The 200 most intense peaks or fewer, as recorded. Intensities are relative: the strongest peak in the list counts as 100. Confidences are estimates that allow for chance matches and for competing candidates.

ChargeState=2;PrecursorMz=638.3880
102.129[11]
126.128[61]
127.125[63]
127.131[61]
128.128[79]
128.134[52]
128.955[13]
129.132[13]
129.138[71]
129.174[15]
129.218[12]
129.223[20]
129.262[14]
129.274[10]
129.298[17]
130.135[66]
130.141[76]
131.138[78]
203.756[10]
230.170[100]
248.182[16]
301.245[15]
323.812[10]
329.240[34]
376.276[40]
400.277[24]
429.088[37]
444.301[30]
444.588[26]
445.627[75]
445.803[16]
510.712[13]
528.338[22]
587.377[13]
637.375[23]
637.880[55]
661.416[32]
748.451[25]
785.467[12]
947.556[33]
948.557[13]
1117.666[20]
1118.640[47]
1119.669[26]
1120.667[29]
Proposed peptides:
#1 [TMT6plex]-VAQSPSTK[TMT6plex] | 99%
Modified residues: a TMT 6/10/11-plex tag on the N-terminus and a TMT 6/10/11-plex tag on K8 | Formula: C50[13C]8H100N12[15N]2O17 | Mass error: +1.1 ppm | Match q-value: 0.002 | Species: Rattus norvegicus
Peak assignments:
* 230.170 = intact tag
* 128.128 = reporter
* 131.138 = reporter
* 130.141 = reporter
* 129.138 = reporter
* 130.135 = reporter
* 127.125 = reporter
* 126.128 = reporter
* 127.131 = reporter
* 128.134 = reporter
* 376.276 = y1
* 329.240 = b1
* 947.556 = y7
* 661.416 = y4
* 748.451 = y5
* 400.277 = b2
* 528.338 = b3
* 301.245 = a1
* 948.557 = y7 13C
* 129.132 = reporter

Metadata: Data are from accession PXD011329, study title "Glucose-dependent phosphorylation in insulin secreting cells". This sample is of Rattus norvegicus origin. Experimental condition: strain: INS-1E; material: cell lysate; medium: Krebs-Ringer bicarbonate HEPES buffer; multiplexed conditions: high glucose 16.7 mM and low glucose 2.5 mM at 5, 30 and 60 min. Proteolysis was carried out with trypsin. The experiment used LTQ Orbitrap Elite as its mass spectrometer.